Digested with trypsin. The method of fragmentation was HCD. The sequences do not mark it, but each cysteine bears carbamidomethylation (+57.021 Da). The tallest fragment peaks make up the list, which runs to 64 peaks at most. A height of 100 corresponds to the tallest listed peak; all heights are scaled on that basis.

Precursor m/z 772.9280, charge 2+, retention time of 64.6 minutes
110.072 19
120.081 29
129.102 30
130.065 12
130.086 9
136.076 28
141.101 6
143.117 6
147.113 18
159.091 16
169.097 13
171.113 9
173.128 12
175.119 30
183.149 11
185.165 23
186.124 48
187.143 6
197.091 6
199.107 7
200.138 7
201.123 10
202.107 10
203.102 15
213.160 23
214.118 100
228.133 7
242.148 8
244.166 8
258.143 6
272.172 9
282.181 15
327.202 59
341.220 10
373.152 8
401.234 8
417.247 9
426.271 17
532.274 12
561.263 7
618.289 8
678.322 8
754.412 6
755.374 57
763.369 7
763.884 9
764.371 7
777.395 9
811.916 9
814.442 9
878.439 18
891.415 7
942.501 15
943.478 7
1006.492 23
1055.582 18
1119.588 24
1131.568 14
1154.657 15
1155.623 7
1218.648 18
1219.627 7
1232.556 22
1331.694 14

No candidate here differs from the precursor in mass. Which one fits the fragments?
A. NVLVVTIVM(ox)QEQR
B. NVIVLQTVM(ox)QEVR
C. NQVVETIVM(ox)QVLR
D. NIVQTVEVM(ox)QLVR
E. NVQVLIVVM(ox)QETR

Candidate B. For the b and y ions, the match counts are 6 for A, 10 for B, 1 for C, 4 for D and 3 for E.

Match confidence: firm, 99%
Labelled peaks: y1 at 175.12; a2 at 186.12; b2-NH3 at 197.09; b2 at 214.12; b3 at 327.20; internal-VLQ at 341.22; b4 at 426.27; y5 at 678.32; y6 at 777.40; y7-CH4SO at 814.44; y7 at 878.44; y8-CH4SO at 942.50; y8 at 1006.49; y9-CH4SO at 1055.58; y9 at 1119.59; y10-CH4SO at 1154.66; y10 at 1218.65